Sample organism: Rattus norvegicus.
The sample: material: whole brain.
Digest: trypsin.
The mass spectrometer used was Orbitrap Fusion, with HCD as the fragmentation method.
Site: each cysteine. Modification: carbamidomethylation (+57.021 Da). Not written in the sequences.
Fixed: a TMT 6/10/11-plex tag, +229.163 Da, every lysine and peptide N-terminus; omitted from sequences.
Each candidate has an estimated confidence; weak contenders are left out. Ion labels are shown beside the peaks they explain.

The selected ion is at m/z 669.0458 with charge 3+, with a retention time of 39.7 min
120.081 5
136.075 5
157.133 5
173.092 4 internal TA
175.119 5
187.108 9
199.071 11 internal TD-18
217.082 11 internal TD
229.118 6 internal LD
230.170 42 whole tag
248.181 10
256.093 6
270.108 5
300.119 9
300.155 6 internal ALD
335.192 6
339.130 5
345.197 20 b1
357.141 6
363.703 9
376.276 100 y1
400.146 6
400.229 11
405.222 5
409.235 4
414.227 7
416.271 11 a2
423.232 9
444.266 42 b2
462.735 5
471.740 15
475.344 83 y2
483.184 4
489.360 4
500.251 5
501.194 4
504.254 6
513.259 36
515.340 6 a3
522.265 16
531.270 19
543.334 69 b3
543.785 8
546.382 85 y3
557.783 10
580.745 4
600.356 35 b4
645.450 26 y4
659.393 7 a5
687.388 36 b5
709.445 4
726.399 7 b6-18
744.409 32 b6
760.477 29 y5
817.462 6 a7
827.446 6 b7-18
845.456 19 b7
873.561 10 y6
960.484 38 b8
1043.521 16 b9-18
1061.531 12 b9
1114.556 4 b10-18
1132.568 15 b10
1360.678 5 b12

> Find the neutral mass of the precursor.
Mass (neutral) 2004.116 Da, computed as (m/z − 1.00728) × 3.

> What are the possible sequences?
DVVGSGTDTALDVAVK
Confidence: confident